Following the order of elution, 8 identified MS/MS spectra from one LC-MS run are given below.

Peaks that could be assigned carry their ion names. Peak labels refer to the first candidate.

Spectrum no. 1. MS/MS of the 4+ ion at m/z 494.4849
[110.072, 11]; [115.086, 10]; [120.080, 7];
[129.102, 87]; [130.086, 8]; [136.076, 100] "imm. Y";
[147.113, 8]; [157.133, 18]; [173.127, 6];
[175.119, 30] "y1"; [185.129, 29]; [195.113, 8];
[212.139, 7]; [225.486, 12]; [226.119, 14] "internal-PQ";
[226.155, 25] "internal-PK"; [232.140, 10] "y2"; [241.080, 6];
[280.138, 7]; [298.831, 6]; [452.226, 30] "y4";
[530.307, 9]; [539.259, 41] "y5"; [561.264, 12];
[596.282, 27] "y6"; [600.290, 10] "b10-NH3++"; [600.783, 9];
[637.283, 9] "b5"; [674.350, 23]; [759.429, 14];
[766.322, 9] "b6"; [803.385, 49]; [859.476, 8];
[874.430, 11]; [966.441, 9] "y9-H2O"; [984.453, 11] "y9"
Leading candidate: KSEYEEPKPQYGSGYGR
Reliability: 99%
Formula: C87H127N23O30
Calculated monoisotopic mass: 1973.9119 Da
Precursor mass error: -0.7 ppm
Taxon: Solanum lycopersicum
Neutral mass: 1973.910 Da

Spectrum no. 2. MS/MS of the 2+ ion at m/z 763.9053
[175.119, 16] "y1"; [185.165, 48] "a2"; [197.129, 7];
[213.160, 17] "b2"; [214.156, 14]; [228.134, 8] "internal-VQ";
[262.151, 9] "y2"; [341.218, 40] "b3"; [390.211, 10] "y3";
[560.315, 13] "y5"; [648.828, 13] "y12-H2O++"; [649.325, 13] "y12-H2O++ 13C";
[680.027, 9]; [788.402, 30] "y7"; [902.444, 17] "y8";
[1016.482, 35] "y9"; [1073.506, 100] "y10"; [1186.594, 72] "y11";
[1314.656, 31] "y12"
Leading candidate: LVQLGNNNNGIQSR
Reliability: 99%
Formula: C62H107N23O22
Calculated monoisotopic mass: 1525.7961 Da
Precursor mass error: -0.0 ppm
Taxon: Solanum lycopersicum
Neutral mass: 1525.796 Da

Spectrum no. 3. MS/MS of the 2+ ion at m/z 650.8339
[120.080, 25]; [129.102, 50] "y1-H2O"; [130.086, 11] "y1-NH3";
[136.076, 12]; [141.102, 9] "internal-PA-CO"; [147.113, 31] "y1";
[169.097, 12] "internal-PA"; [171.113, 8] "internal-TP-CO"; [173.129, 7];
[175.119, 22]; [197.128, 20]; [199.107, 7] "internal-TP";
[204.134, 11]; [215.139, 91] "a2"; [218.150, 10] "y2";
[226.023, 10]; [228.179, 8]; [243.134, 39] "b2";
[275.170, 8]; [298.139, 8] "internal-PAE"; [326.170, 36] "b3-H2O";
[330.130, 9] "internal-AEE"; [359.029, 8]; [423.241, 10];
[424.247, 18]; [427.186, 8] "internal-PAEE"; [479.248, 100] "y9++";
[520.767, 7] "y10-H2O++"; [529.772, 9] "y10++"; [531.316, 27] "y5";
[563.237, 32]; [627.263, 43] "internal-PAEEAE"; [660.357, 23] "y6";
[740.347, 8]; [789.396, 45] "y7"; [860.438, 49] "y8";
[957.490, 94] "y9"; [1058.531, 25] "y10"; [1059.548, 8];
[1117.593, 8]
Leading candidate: EITPAEEAEIAK
Reliability: 99%
Formula: C56H93N13O22
Calculated monoisotopic mass: 1299.6558 Da
Precursor mass error: -2.0 ppm
Taxon: Solanum lycopersicum
Neutral mass: 1299.653 Da

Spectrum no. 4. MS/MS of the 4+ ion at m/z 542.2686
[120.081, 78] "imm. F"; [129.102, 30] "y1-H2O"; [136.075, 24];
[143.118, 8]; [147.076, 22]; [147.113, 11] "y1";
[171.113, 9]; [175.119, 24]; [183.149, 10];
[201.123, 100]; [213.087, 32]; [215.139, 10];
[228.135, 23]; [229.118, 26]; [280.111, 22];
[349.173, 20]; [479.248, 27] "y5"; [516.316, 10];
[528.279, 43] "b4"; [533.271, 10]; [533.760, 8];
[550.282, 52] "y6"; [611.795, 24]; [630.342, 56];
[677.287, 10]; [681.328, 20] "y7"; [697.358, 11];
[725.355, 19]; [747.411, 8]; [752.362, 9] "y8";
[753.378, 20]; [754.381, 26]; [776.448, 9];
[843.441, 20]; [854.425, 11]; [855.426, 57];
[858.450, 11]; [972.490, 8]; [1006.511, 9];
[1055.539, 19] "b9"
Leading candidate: KRENIAEVDFPDAMASSGTK
Reliability: 90%
Formula: C91H148N26O33S
Calculated monoisotopic mass: 2165.0423 Da
Precursor mass error: +1.4 ppm
Taxon: Solanum lycopersicum
Neutral mass: 2165.045 Da

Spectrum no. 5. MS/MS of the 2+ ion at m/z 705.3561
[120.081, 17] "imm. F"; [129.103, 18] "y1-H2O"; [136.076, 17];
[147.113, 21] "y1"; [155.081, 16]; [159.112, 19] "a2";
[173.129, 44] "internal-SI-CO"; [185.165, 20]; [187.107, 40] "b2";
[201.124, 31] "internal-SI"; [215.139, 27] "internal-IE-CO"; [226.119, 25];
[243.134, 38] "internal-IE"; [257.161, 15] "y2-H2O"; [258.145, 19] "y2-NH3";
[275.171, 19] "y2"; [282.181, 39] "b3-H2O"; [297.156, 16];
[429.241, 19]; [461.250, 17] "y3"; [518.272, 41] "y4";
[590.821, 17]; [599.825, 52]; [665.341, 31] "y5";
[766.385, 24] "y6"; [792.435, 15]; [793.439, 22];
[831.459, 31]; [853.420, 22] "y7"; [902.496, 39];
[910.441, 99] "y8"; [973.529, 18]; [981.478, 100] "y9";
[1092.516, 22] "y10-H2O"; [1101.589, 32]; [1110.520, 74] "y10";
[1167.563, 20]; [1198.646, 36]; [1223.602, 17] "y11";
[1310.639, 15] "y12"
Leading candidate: VSIEAGSTFGWQK
Reliability: 99%
Formula: C64H96N16O20
Calculated monoisotopic mass: 1408.6987 Da
Precursor mass error: -0.7 ppm
Taxon: Solanum lycopersicum
Neutral mass: 1408.698 Da
Likely also present: IVPGAAATEIELAR, charge 2, m/z 705.90; its peaks: y7 831.459, y8 902.496, y9 973.529, y11 1101.589, y12 1198.646

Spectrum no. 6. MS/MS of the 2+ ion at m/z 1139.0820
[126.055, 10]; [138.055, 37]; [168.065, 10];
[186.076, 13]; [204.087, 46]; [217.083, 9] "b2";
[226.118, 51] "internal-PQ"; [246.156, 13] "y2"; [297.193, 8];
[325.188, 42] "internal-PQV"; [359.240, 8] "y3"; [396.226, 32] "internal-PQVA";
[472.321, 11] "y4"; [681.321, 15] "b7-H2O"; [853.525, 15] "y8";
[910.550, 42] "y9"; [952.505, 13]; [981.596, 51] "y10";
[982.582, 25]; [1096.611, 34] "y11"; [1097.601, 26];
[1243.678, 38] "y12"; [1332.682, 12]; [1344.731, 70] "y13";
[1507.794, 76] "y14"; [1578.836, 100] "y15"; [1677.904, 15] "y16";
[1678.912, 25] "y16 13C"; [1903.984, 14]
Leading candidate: SEGTPQVAYTFDAGPNAVLIAR
Reliability: 99%
Formula: C101H157N27O33
Calculated monoisotopic mass: 2276.1437 Da
Precursor mass error: +2.5 ppm
Taxon: Solanum lycopersicum
Neutral mass: 2276.149 Da

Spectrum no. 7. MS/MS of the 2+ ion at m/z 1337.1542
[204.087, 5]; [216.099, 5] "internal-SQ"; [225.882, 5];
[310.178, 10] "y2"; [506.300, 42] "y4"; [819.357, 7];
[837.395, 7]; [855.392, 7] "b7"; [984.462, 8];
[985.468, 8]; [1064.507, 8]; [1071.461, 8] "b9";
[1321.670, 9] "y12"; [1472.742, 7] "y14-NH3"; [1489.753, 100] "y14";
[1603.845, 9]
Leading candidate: FSISQYESELPAGTVDNTVEPVYK
Reliability: 90%
Formula: C120H181N27O42
Calculated monoisotopic mass: 2672.2857 Da
Precursor mass error: +3.0 ppm
Taxon: Solanum lycopersicum
Neutral mass: 2672.294 Da

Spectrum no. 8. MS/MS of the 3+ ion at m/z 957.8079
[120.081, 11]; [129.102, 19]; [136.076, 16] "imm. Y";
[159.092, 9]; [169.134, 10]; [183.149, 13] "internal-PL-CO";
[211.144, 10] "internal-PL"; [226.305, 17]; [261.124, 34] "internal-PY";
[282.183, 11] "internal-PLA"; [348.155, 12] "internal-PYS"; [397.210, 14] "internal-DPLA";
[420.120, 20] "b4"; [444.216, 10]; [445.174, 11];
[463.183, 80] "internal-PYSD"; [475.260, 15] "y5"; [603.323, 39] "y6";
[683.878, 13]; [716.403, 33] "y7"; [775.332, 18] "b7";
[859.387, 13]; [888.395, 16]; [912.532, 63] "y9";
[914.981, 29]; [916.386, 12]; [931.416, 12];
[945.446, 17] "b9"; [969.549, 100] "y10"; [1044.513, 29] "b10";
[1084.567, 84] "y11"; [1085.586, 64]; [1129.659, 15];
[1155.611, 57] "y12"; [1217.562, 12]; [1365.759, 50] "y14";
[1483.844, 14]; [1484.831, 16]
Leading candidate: C[Carbamidomethyl]GSDIIELGVPYSDPLADGPVIQAAASR
Reliability: 90%
Formula: C124H199N33O43S
Calculated monoisotopic mass: 2870.4120 Da
Precursor mass error: -3.5 ppm
Taxon: Solanum lycopersicum
Neutral mass: 2870.402 Da

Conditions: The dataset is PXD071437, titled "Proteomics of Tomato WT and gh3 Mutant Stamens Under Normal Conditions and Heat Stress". Organism of origin: Solanum lycopersicum. Sample details: strain: Micro-Tom; material: stamens from 10 mm floral buds. Digest: trypsin. Acquired on Q Exactive.